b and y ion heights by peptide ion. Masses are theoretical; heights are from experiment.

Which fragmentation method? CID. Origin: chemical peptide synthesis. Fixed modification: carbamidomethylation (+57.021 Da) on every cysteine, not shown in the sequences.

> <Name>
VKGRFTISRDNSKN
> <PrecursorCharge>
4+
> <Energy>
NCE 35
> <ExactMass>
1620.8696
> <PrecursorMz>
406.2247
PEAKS
133.061 : 0.027 "y1"
221.150 : 0.004 "b4^2"
228.171 : 0.016 "b2"
231.619 : 0.001 "y4^2"
245.124 : 0.003 "y6^3"
261.156 : 0.005 "y2"
268.169 : 0.001 "b7^3"
274.135 : 0.001 "y7^3"
285.192 : 0.001 "b3"
289.132 : 0.001 "y5^2"
294.684 : 0.001 "b5^2"
297.180 : 0.001 "b8^3"
311.830 : 0.001 "y8^3"
345.208 : 0.004 "b6^2"
345.512 : 0.004 "y9^3"
348.188 : 0.007 "y3"
349.214 : 0.007 "b9^3"
367.183 : 0.002 "y6^2"
387.556 : 0.038 "b10^3"
394.535 : 0.074 "y10^3"
410.699 : 0.001 "y7^2"
425.570 : 0.003 "b11^3"
441.293 : 0.003 "b4"
445.266 : 0.006 "b8^2"
446.569 : 0.004 "y11^3"
462.231 : 0.008 "y4"
465.576 : 1.000 "y12^3"
467.241 : 0.034 "y8^2"
497.279 : 0.085 "b13^3"
508.274 : 0.566 "y13^3"
517.765 : 0.006 "y9^2"
523.317 : 0.002 "b9^2"
577.258 : 0.003 "y5"
580.830 : 0.004 "b10^2"
588.362 : 0.002 "b5"
591.299 : 0.020 "y10^2"
637.852 : 0.006 "b11^2"
681.368 : 0.013 "b12^2"
689.409 : 0.007 "b6"
733.359 : 0.001 "y6"
802.493 : 0.001 "b7"

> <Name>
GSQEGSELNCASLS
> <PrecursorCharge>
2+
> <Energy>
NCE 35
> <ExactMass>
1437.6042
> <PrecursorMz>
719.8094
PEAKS
219.134 : 0.058 "y2"
273.119 : 0.017 "b3"
306.166 : 0.080 "y3"
377.203 : 0.083 "y4"
402.162 : 0.172 "b4"
459.183 : 0.089 "b5"
537.234 : 0.477 "y5"
546.215 : 0.469 "b6"
651.277 : 1.000 "y6"
675.258 : 0.722 "b7"
764.361 : 0.547 "y7"
788.342 : 0.974 "b8"
893.403 : 0.743 "y8"
902.385 : 0.539 "b9"
980.435 : 0.117 "y9"
1037.457 : 0.312 "y10"
1062.416 : 0.195 "b10"
1133.453 : 0.405 "b11"
1166.499 : 0.184 "y11"
1220.485 : 0.401 "b12"
1294.558 : 0.003 "y12"
1333.569 : 0.013 "b13"

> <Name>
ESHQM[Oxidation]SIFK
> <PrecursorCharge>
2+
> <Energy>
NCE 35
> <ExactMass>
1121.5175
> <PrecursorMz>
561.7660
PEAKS
217.082 : 0.006 "b2"
294.181 : 0.112 "y2"
315.121 : 0.001 "b5^2"
354.141 : 0.036 "b3"
385.199 : 0.003 "y6^2"
407.265 : 0.021 "y3"
415.179 : 0.007 "b7^2"
453.729 : 1.000 "y7^2"
482.199 : 0.034 "b4"
488.713 : 0.024 "b8^2"
494.297 : 0.081 "y4"
497.245 : 0.310 "y8^2"
629.235 : 0.020 "b5"
641.333 : 0.122 "y5"
716.267 : 0.011 "b6"
769.391 : 0.245 "y6"
829.351 : 0.060 "b7"
906.450 : 0.025 "y7"
976.419 : 0.172 "b8"

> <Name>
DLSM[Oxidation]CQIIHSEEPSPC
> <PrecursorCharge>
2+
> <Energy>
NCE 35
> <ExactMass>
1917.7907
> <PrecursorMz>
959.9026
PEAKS
276.101 : 0.208 "y2"
316.150 : 0.001 "b3"
363.133 : 0.049 "y3"
460.186 : 0.491 "y4"
463.186 : 0.005 "b4"
528.227 : 0.003 "y9^2"
589.229 : 0.062 "y5"
601.271 : 0.003 "b10^2"
623.216 : 0.009 "b5"
665.792 : 0.005 "b11^2"
718.271 : 0.013 "y6"
730.313 : 0.019 "b12^2"
751.275 : 0.023 "b6"
778.840 : 0.015 "b13^2"
802.331 : 0.032 "y13^2"
805.303 : 0.054 "y7"
845.847 : 0.074 "y14^2"
864.359 : 0.071 "b7"
870.882 : 0.169 "b15^2"
942.362 : 0.244 "y8"
977.443 : 0.068 "b8"
1055.446 : 0.112 "y9"
1114.502 : 0.060 "b9"
1168.530 : 0.052 "y10"
1201.534 : 0.021 "b10"
1296.589 : 0.017 "y11"
1330.577 : 0.168 "b11"
1456.620 : 0.027 "y12"
1459.619 : 1.000 "b12"
1556.672 : 0.021 "b13"
1603.655 : 0.003 "y13"
1643.704 : 0.359 "b14"
1690.687 : 0.001 "y14"
1740.757 : 0.001 "b15"
1803.771 : 0.001 "y15"

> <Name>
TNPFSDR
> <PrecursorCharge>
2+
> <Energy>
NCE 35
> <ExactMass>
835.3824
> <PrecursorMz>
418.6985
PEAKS
175.119 : 0.009 "y1"
216.098 : 0.386 "b2"
290.146 : 0.004 "y2"
311.153 : 0.346 "y5^2"
313.151 : 0.005 "b3"
368.175 : 0.016 "y6^2"
377.178 : 0.015 "y3"
460.219 : 0.006 "b4"
524.246 : 0.018 "y4"
547.251 : 0.002 "b5"
621.299 : 1.000 "y5"
662.278 : 0.006 "b6"
735.342 : 0.002 "y6"

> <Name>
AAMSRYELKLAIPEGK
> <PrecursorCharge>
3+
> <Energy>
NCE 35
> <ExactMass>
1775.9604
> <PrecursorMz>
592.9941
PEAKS
204.134 : 0.254 "y2"
259.131 : 0.030 "b5^2"
272.160 : 0.017 "y5^2"
274.122 : 0.010 "b3"
333.177 : 0.030 "y3"
361.154 : 0.014 "b4"
364.221 : 0.017 "y7^2"
405.184 : 0.137 "b7^2"
428.269 : 0.120 "y8^2"
430.230 : 0.697 "y4"
461.726 : 0.037 "b8^2"
484.811 : 0.367 "y9^2"
517.255 : 0.091 "b5"
525.774 : 0.126 "b9^2"
543.314 : 0.291 "y5"
549.332 : 0.079 "y10^2"
582.316 : 0.408 "b10^2"
614.351 : 0.577 "y6"
617.834 : 0.100 "b11^2"
630.864 : 0.062 "y11^2"
674.376 : 0.121 "b12^2"
680.318 : 0.104 "b6"
708.914 : 0.068 "y12^2"
722.903 : 0.078 "b13^2"
727.435 : 0.959 "y7"
752.430 : 0.114 "y13^2"
787.424 : 1.000 "b14^2"
809.361 : 0.764 "b7"
815.935 : 0.081 "b15^2"
817.950 : 0.347 "y14^2"
853.469 : 0.061 "y15^2"
855.530 : 0.093 "y8"
922.445 : 0.815 "b8"
968.614 : 0.007 "y9"
1050.540 : 0.161 "b9"
1163.624 : 0.012 "b10"
1234.661 : 0.008 "b11"
1347.745 : 0.028 "b12"

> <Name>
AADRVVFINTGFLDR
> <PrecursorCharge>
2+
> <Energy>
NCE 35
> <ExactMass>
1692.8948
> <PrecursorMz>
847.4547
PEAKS
258.108 : 0.002 "b3"
290.146 : 0.007 "y2"
380.211 : 0.006 "b7^2"
403.230 : 0.010 "y3"
414.210 : 0.070 "b4"
436.753 : 0.001 "b8^2"
468.251 : 0.024 "y8^2"
493.775 : 0.002 "b9^2"
513.278 : 0.023 "b5"
541.785 : 0.002 "y9^2"
544.298 : 0.005 "b10^2"
550.298 : 0.017 "y4"
591.319 : 0.003 "y10^2"
607.320 : 0.044 "y5"
612.346 : 0.063 "b6"
640.854 : 0.002 "y11^2"
646.343 : 0.005 "b12^2"
702.885 : 0.005 "b13^2"
708.367 : 0.048 "y6"
718.904 : 1.000 "y12^2"
759.415 : 0.082 "b7"
760.399 : 0.023 "b14^2"
776.418 : 0.063 "y13^2"
822.410 : 0.122 "y7"
872.499 : 0.081 "b8"
935.495 : 0.119 "y8"
986.542 : 0.056 "b9"
1082.563 : 0.259 "y9"
1087.589 : 0.026 "b10"
1144.611 : 0.047 "b11"
1181.631 : 0.204 "y10"
1280.700 : 0.161 "y11"
1291.679 : 0.059 "b12"
1404.763 : 0.028 "b13"
1519.790 : 0.360 "b14"

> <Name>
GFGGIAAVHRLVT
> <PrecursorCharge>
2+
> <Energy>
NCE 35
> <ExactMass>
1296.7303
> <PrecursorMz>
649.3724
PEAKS
205.097 : 0.001 "b2"
362.727 : 0.015 "y6^2"
433.764 : 0.022 "y8^2"
488.319 : 0.460 "y4"
574.298 : 0.107 "b7"
589.843 : 0.071 "b12^2"
620.862 : 0.040 "y12^2"
625.378 : 0.664 "y5"
673.367 : 0.139 "b8"
724.446 : 0.498 "y6"
795.484 : 0.598 "y7"
810.426 : 0.293 "b9"
866.521 : 1.000 "y8"
966.527 : 0.140 "b10"
979.605 : 0.048 "y9"
1036.626 : 0.021 "y10"
1079.611 : 0.046 "b11"
1093.648 : 0.054 "y11"
1178.679 : 0.007 "b12"
1240.716 : 0.001 "y12"

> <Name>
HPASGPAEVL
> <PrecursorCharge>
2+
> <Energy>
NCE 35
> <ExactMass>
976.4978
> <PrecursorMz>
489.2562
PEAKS
231.170 : 0.093 "y2"
235.119 : 0.005 "b2"
274.135 : 0.001 "b6^2"
306.156 : 0.004 "b3"
309.653 : 0.004 "b7^2"
360.213 : 0.011 "y3"
374.175 : 0.101 "b8^2"
393.188 : 0.003 "b4"
423.709 : 1.000 "b9^2"
450.210 : 0.003 "b5"
528.303 : 0.002 "y5"
547.262 : 0.001 "b6"
585.324 : 0.002 "y6"
618.299 : 0.016 "b7"
672.356 : 0.005 "y7"
743.393 : 0.003 "y8"
747.342 : 0.312 "b8"
840.446 : 0.001 "y9"
846.410 : 0.114 "b9"

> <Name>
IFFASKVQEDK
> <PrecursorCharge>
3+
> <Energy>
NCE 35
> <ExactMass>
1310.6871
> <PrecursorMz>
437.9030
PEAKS
147.113 : 0.002 "y1"
196.095 : 0.001 "y3^2"
261.160 : 0.159 "b2"
262.140 : 0.032 "y2"
309.658 : 0.003 "y5^2"
373.706 : 0.004 "y6^2"
391.182 : 0.001 "y3"
408.228 : 0.017 "b3"
417.222 : 0.016 "y7^2"
452.740 : 0.051 "y8^2"
461.263 : 0.005 "b8^2"
479.265 : 0.005 "b4"
519.241 : 0.002 "y4"
526.275 : 1.000 "y9^2"
566.297 : 0.001 "b5"
599.809 : 0.136 "y10^2"
618.309 : 0.003 "y5"
694.392 : 0.001 "b6"
746.404 : 0.001 "y6"
793.461 : 0.001 "b7"
833.436 : 0.002 "y7"
904.473 : 0.001 "y8"
921.519 : 0.001 "b8"

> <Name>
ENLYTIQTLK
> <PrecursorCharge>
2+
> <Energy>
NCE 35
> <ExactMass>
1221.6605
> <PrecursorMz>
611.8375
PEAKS
244.093 : 0.071 "b2"
260.197 : 0.027 "y2"
352.221 : 0.001 "y6^2"
357.177 : 0.086 "b3"
361.245 : 0.183 "y3"
433.753 : 0.021 "y7^2"
489.303 : 0.487 "y4"
490.295 : 0.156 "y8^2"
520.240 : 0.057 "b4"
547.316 : 0.010 "y9^2"
602.387 : 0.542 "y5"
621.288 : 0.008 "b5"
703.435 : 1.000 "y6"
734.372 : 0.024 "b6"
862.430 : 0.018 "b7"
866.498 : 0.638 "y7"
963.478 : 0.006 "b8"
979.582 : 0.151 "y8"
1076.562 : 0.018 "b9"
1093.625 : 0.001 "y9"